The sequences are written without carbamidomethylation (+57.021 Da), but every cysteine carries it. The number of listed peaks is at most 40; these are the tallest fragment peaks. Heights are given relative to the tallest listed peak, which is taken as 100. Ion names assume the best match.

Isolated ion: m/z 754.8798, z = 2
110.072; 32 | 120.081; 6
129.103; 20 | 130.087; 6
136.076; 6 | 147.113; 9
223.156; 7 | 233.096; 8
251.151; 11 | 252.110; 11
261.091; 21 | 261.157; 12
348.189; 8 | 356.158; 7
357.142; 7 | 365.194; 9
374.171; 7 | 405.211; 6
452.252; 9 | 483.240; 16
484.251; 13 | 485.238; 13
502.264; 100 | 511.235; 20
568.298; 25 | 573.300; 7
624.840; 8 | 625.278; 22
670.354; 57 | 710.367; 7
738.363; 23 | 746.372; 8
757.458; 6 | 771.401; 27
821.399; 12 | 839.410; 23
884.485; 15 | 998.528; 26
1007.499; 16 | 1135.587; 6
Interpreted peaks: y1 +K at 147.113; y2 +N at 261.157; y3 +S at 348.189; y4 +G at 405.211; y5 +P at 502.264; y6 +A at 573.300; y7 +P at 670.354; y8 +T at 771.401; y9 +L at 884.485; y10 +N at 998.528; y11 +H at 1135.587; y11++ at 568.298; y12++ +L at 624.840; b2 +ME at 261.091; b3 +L at 374.171; b4 +H at 511.235; b5 +N at 625.278; b6 +L at 738.363; b7 +T at 839.410; b9 +PA at 1007.499; y1-H2O at 129.103; y1-NH3 at 130.087; y5-H2O at 484.251; y5-NH3 at 485.238; b7-H2O at 821.399; a2 at 233.096; a4 at 483.240; a6 at 710.367; p-NH3++ at 746.372; int LH-CO at 223.156; int LH at 251.151; int HN at 252.110; int PGSN at 356.158; int LHN at 365.194; Imm-H at 110.072
Assignment: MELHNLTPAPGSNK, probability 99%
Modifications: none; Chemical formula: C64H105N19O21S; Calculated mass: 1507.7453 Da; Error: -0.2 ppm; Share of listed intensity explained: 95%; Backbone bonds with an ion: 12 of 13; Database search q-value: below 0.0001; Measured neutral mass: 1507.745 Da

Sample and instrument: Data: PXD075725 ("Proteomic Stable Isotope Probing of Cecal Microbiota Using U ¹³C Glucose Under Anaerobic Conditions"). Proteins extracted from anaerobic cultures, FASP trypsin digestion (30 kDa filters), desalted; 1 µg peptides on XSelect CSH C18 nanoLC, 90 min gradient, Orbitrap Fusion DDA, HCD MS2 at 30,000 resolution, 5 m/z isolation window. Sample details: organism: mouse cecal microbiota; treatment: 100% U-13C glucose labelling; medium: deoxygenated M9 medium with 0.3 g/L sodium thioglycolate; setting: anaerobic incubation. enzyme=trypsin. Mass spectrometer: Orbitrap Fusion Lumos. Fragmentation method: HCD.